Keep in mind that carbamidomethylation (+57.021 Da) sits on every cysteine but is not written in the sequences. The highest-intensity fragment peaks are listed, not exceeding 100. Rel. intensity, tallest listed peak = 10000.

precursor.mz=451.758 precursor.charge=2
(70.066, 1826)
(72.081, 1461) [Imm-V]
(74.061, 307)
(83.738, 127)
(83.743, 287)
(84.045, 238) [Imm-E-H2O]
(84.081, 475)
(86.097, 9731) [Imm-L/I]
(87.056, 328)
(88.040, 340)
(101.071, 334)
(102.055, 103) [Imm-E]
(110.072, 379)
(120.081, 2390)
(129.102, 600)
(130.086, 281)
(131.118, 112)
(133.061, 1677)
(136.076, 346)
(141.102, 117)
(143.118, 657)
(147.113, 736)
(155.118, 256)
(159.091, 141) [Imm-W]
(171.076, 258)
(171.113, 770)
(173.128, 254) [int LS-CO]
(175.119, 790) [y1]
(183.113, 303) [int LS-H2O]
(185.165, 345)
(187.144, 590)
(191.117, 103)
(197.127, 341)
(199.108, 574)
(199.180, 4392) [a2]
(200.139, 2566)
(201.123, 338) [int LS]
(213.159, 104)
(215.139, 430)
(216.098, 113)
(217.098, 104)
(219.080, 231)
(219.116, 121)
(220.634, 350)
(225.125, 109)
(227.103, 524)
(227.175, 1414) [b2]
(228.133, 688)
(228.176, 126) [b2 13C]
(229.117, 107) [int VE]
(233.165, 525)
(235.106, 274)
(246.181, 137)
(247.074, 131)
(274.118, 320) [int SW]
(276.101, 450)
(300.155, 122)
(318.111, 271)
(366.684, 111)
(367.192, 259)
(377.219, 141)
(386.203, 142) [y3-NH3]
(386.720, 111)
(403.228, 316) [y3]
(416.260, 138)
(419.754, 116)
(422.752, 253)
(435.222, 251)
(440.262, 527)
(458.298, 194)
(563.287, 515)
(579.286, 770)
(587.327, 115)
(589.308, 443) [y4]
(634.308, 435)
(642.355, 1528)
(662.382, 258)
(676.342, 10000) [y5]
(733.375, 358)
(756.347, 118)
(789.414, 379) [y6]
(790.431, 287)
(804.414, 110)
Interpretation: ILSWVER - 98%
Modified residues: none; Elemental formula: C42H67N11O11; Intensity explained: 52%; Measured neutral mass: 901.501 Da

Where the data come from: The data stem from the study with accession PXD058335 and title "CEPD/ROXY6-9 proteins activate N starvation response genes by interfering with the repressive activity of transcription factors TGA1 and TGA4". Species of origin: Arabidopsis thaliana. Sample conditions: strain: Col-0; material: root; treatment: biotin 150 µM, 1 h; extract: streptavidin pull-down of biotinylated proteins. Digestion was done with trypsin. MS/MS acquired on Q Exactive HF. The peak lists were processed by MaxQuant, which moves fragments of known charge to their 1+ m/z.